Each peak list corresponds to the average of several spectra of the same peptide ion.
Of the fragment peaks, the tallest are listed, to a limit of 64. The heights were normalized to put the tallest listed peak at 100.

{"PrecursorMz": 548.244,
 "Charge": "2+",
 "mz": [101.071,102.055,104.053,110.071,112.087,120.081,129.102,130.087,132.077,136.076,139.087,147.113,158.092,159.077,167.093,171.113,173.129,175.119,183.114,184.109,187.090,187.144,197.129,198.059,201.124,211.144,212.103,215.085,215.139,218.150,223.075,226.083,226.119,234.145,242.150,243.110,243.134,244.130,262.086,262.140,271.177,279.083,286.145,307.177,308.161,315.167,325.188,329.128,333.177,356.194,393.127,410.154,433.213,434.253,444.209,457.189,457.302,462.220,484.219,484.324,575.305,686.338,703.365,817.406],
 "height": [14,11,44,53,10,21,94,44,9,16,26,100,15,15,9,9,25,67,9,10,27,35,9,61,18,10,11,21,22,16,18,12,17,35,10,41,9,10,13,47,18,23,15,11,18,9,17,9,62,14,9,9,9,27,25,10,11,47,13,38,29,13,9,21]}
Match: M[Oxidation]MNQIEADK
Certainty: likely
Other candidates: MM[Oxidation]NQIEADK [long shot]
Organism: Escherichia coli
Peaks accounted for, taking the likeliest candidate: 147.113 (y1) | 129.102 (y1-H2O) | 333.177 (y3) | 262.140 (y2) | 462.220 (y4) | 130.087 (y1-NH3) | 104.053 (imm M) | 575.305 (y5) | 444.209 (y4-H2O) | 279.083 (b2) | 817.406 (y7) | 215.085 (b2-CH4SO) | 101.071 (imm Q) | 356.194 (NQI internal) | 686.338 (y6-NH3) | 102.055 (imm E) | 244.130 (y2-H2O) | 457.189 (b4-CH4SO) | 329.128 (b3-CH4SO) | 393.127 (b3) | 315.167 (y3-H2O) | 703.365 (y6)

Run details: The sample was prepared from Escherichia coli. Peptide fragmentation: HCD.